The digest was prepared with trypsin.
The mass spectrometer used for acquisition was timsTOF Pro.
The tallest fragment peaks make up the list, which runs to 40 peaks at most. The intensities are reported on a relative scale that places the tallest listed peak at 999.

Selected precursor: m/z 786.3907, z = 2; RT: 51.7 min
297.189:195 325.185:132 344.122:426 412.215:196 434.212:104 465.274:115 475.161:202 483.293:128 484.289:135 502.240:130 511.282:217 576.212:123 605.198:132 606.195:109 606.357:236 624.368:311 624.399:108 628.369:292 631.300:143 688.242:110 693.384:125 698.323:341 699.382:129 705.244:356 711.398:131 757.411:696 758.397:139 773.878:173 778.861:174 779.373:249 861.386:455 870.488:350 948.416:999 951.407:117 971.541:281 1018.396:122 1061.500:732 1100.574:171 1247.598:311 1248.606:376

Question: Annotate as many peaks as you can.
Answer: 297.189 -> a4 | 325.185 -> b4 | 412.215 -> b5 | 434.212 -> y3 | 511.282 -> b6 | 606.357 -> b7-H2O | 624.368 -> b7 | 693.384 -> b8-H2O | 698.323 -> y5 | 711.398 -> b8 | 861.386 -> y6 | 948.416 -> y7 | 1061.500 -> y8 | 1247.598 -> y10 | 1248.606 -> y10 isotope

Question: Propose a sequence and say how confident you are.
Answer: {"GPGLSVLSYTYVC(cam)R": "99%"}

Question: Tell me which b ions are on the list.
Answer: b4, b5, b6, b7 and b8.

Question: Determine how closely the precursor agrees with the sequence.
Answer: Error -9.2 ppm vs. calculated m/z 786.3980.

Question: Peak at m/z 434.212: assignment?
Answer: The peak at m/z 434.212 is assigned to y3, which represents the last 3 residues (VCR), charge 1+.